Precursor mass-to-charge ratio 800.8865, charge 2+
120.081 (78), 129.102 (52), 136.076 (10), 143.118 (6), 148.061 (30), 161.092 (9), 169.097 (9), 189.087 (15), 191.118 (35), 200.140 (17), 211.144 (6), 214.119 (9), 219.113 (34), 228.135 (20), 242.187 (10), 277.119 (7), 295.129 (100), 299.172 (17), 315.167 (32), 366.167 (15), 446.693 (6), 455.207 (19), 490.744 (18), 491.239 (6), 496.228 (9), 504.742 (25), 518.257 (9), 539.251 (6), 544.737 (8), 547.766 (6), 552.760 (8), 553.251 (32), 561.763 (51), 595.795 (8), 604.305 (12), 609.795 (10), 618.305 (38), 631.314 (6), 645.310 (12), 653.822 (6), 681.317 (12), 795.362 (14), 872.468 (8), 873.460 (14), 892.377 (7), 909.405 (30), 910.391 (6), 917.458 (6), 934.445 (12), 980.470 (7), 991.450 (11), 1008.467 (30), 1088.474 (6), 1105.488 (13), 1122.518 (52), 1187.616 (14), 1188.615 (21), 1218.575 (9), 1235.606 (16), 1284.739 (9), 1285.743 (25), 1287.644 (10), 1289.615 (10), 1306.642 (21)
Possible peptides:
- TSSNKYNNVNIAFE [high, 99%]
Chemical formula: C69H105N19O25
Monoisotopic mass: 1599.7529 Da
Cleavages seen: 10 of 13
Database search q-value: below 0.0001
Organism: Methanococcus maripaludis
Neutral mass: 1599.758 Da
Peak labels: 120.081 [immonium F] | 136.076 [immonium Y] | 148.061 [y1+] | 161.092 [a2+] | 189.087 [b2+] | 191.118 [int AF-CO] | 200.140 [int NI-CO] | 214.119 [int NV] | 219.113 [int AF] | 228.135 [int NI] | 277.119 [y2-H2O+] | 295.129 [y2+] | 299.172 [int NIA] | 366.167 [y3+] | 446.693 [b8-NH3++] | 455.207 [b8++] | 496.228 [b9-NH3++] | 504.742 [b9++] | 518.257 [b5+] | 552.760 [b10-H2O++] | 553.251 [b10-NH3++] | 561.763 [b10++] | 609.795 [b11-NH3++] | 618.305 [b11++] | 645.310 [b12-NH3++] | 653.822 [b12++] | 681.317 [b6+] | 795.362 [b7+] | 892.377 [b8-NH3+] | 909.405 [b8+] | 991.450 [b9-NH3+] | 1008.467 [b9+] | 1105.488 [b10-NH3+] | 1122.518 [b10+] | 1218.575 [b11-NH3+] | 1235.606 [b11+] | 1289.615 [b12-NH3+] | 1306.642 [b12+]

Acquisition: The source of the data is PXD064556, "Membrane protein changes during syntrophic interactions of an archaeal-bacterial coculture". Species listed for the study: Nitratidesulfovibrio vulgaris str. Hildenborough and Methanococcus maripaludis S2. The sample: treatment: monoculture; material: whole cells; medium: CCMA medium, anaerobic, 37 °C; time: stationary phase. Digest: trypsin. How were the spectra acquired? On Orbitrap Exploris 480, using HCD.